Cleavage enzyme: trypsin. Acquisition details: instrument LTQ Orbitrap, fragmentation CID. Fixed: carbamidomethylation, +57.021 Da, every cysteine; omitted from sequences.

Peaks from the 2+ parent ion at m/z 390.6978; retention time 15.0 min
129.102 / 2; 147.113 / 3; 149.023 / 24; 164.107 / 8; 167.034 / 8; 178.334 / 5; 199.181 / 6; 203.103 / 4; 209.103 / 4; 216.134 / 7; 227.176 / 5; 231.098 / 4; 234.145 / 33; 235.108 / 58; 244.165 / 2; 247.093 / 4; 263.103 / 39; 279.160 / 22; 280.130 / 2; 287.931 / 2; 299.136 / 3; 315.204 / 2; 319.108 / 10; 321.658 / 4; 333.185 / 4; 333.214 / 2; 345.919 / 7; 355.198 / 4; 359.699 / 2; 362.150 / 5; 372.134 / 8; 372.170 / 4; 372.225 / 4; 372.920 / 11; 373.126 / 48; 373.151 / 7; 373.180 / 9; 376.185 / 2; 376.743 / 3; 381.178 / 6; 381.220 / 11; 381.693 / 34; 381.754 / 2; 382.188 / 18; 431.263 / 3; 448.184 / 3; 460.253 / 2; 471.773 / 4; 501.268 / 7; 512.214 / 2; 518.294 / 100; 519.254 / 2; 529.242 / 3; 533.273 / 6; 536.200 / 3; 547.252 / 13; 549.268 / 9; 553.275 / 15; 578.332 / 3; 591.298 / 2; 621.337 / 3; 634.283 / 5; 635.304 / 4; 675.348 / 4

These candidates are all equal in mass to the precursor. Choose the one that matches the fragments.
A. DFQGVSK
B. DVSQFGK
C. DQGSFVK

A, DFQGVSK. Match counts for b and y ions: 9 for A, 3 for B and 3 for C.

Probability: 0.90
Peak labels: {"y1-H2O": 129.102, "y1": 147.113, "y2-H2O": 216.134, "y2": 234.145, "a2": 235.108, "b2": 263.103, "y3-H2O": 315.204, "y6^2+": 333.185, "y3": 333.214, "y4-H2O": 372.225, "b3-H2O": 373.151, "p-H2O^2+": 381.693, "p-NH3^2+": 382.188, "b4": 448.184, "y5-NH3": 501.268, "y5": 518.294, "a5": 519.254, "b5-H2O": 529.242, "b5": 547.252, "b6": 634.283}